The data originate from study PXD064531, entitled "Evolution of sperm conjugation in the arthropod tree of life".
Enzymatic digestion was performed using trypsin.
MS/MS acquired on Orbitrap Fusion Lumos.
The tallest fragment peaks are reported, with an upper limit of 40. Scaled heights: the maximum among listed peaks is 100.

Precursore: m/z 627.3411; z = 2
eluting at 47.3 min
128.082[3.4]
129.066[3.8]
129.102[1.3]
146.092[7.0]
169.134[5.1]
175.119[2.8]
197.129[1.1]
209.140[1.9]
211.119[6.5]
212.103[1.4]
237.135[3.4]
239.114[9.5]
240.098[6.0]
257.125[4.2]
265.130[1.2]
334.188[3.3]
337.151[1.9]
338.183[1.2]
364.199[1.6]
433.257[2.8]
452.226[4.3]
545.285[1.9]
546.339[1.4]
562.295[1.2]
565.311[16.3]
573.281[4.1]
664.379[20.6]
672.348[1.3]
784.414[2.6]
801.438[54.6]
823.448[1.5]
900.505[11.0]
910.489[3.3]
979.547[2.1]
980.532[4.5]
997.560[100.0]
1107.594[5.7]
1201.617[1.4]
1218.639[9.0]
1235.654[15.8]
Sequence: QQPVHVLNYR [very high, 99%]
Formula: C56H88N18O15 | Monoisotopic mass: 1252.6677 Da | Precursor error: -0.0 ppm | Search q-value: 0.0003 | Protein match: Uncharacterized protein (g.15095, A0A1B6FW22) | Observed mass: 1252.668 Da
Fragment annotation: 997.560 y_8; 801.438 y_6; 664.379 y_5; 565.311 y_4; 900.505 y_7; 239.114 b_2-H2O; 240.098 b_2-NH3; 169.134 int(PV-CO); 980.532 y_8-NH3; 452.226 y_3; 257.125 b_2; 573.281 b_5-NH3; 237.135 int(VH); 334.188 int(PVH); 175.119 y_1; 433.257 int(PVHV); 784.414 y_6-NH3; 337.151 b_3-NH3; 209.140 int(VH-CO); 546.339 int(PVHVL); 672.348 b_6-NH3; 338.183 y_2; 197.129 int(PV)